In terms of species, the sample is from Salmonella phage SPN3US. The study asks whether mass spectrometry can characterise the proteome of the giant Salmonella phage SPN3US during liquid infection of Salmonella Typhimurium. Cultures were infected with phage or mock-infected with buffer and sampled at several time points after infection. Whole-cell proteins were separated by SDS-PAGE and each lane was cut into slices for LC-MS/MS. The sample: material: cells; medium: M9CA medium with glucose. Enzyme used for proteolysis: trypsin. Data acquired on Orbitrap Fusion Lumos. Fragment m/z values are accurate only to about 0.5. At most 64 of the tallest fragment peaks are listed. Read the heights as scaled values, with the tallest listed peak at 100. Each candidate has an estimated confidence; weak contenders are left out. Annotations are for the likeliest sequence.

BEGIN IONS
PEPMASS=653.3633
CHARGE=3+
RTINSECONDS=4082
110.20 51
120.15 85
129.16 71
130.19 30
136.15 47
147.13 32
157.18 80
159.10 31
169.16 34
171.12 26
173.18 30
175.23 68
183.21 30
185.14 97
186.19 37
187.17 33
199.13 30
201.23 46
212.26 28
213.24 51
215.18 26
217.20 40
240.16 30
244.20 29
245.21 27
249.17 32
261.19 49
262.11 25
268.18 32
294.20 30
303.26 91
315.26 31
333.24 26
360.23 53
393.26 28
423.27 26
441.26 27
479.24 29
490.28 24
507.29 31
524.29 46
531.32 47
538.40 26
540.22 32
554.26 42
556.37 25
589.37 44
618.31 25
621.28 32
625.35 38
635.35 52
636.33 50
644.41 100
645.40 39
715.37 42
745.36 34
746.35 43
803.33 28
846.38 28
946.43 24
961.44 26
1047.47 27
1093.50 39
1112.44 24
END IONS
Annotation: y(1) at 175.23 | y(2) at 303.26 | y(4) at 531.32 | y(5) at 644.41 | y(6) at 715.37 | y(7) at 846.38 | y(8) at 961.44 | y(10)^2 at 589.37 | y(10)^3 at 393.26 | b(2) at 185.14 | b(4) at 441.26 | b(4)-18 at 423.27 | b(9)-18^2 at 490.28 | a(2) at 157.18 | y(5)+i at 645.40
Peptide: AIAK[+57.0215]LLNDTDMAIIDKR - favoured, 70%
Precursor neutral mass: 1957.068 Da